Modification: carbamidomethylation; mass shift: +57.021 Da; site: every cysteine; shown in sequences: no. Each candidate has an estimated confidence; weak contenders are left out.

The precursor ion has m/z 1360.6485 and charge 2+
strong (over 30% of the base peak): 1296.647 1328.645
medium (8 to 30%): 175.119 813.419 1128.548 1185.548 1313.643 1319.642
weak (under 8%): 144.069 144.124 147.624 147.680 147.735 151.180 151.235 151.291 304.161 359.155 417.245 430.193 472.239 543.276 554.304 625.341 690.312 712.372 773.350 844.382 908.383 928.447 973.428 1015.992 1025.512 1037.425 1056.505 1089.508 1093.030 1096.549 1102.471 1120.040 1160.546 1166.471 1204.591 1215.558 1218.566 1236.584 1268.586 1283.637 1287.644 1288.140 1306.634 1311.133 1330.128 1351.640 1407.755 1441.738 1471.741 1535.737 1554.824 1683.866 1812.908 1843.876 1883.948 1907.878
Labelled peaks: 175.119 (y1), 304.161 (y2), 417.245 (y3), 554.304 (y4), 625.341 (y5), 712.372 (y6), 813.419 (y7), 928.447 (y8), 1056.505 (y9), 1185.548 (y10), 1313.643 (y11), 1441.738 (y12), 1554.824 (y13), 1683.866 (y14), 1812.908 (y15), 1883.948 (y16), 1015.992 (y17^2), 1089.508 (y18^2), 1160.546 (y20^2), 1268.586 (y22^2), 472.239 (b5), 543.276 (b6), 690.312 (b7), 908.383 (b9), 1037.425 (b10), 1166.471 (b11), 1535.737 (b14), 1907.878 (b17), 1128.548 (y20-CH4SO^2), 1236.584 (y22-CH4SO^2), 773.350 (b8-CH4SO), 844.382 (b9-CH4SO), 973.428 (b10-CH4SO), 1102.471 (b11-CH4SO), 1215.558 (b12-CH4SO), 1471.741 (b14-CH4SO), 1843.876 (b17-CH4SO), 1328.645 (parent-CH4SO^2), 1351.640 (parent-H2O^2), 359.155 (int. TDAA)
Interpretation: AITDAAM(+15.99)M(+15.99)AEELKKEQDTSAHLER
Certainty: 99%
Mods: oxidation on M7 and oxidation on M8 | Formula: C111H186N32O43S2 | Calculated monoisotopic mass: 2719.2793 Da | Mass error: +1.2 ppm | Matched intensity: 70% | Cleavages seen: 21 of 23

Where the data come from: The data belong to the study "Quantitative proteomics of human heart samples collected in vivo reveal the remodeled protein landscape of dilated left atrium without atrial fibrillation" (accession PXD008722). The sample derives from Homo sapiens. The sample: material: right atrium biopsy; clinical group: mitral valve regurgitation; fraction: 11. Digest: trypsin. Which instrument and fragmentation? Q Exactive and HCD.